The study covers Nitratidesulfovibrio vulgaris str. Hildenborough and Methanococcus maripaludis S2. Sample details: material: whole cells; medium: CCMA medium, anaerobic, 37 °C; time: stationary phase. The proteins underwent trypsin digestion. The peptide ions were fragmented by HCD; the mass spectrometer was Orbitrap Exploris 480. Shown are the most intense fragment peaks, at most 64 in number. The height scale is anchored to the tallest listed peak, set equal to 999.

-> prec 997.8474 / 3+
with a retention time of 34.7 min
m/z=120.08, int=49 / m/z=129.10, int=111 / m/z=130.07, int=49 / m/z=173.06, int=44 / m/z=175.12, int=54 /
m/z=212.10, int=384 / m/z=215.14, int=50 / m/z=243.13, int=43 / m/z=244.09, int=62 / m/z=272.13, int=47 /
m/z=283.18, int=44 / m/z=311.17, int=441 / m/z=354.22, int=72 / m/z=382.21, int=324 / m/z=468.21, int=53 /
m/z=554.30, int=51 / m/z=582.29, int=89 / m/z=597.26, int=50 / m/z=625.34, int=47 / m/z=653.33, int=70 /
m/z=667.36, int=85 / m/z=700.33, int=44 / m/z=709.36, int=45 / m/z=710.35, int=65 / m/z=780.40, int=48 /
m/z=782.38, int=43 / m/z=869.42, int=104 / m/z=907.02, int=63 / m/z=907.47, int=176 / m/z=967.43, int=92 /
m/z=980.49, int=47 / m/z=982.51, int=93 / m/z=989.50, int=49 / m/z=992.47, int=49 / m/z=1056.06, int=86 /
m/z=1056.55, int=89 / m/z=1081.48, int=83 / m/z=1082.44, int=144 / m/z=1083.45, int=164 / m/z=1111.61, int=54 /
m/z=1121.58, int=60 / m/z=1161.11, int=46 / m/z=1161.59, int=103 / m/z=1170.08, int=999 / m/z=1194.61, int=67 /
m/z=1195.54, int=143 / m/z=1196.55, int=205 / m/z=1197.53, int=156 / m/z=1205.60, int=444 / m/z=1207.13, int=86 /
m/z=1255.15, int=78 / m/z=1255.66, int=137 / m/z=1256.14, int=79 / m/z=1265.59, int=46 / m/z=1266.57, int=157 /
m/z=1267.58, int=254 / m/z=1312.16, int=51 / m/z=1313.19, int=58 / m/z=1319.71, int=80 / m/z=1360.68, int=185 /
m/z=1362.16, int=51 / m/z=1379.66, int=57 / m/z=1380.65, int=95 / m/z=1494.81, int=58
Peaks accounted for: 120.08 F immonium, 129.10 y_1-H2O, 173.06 b_2, 272.13 b_3, 311.17 int(VPN), 382.21 int(PNVA), 554.30 a_6, 582.29 b_6, 653.33 b_7, 667.36 y_5, 782.38 y_6, 869.42 y_7, 907.47 y_25+++, 982.51 y_8, 1056.06 y_19++, 1121.58 y_20++, 1161.11 y_21-H2O++, 1161.59 y_21-NH3++, 1170.08 y_21++, 1205.60 y_22++, 1255.15 y_23++, 1255.66 y_23++ iso1, 1312.16 y_24++, 1360.68 y_25++, 1380.65 b_14-H2O, 1494.81 y_13
Candidate peptides:
* DGVPNVAPMGANQFVGDKLVISDNFMKK: 0.90
Mods: none; Elemental formula: C132H211N35O40S2; Calculated monoisotopic mass: 2990.4994 Da; Intensity explained: 55%; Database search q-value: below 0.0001; From protein: Pyridoxamine 5'-phosphate oxidase N-terminal domain-containing protein (MMP0624, Q6LZK3); Location: 24-51; Organism: Methanococcus maripaludis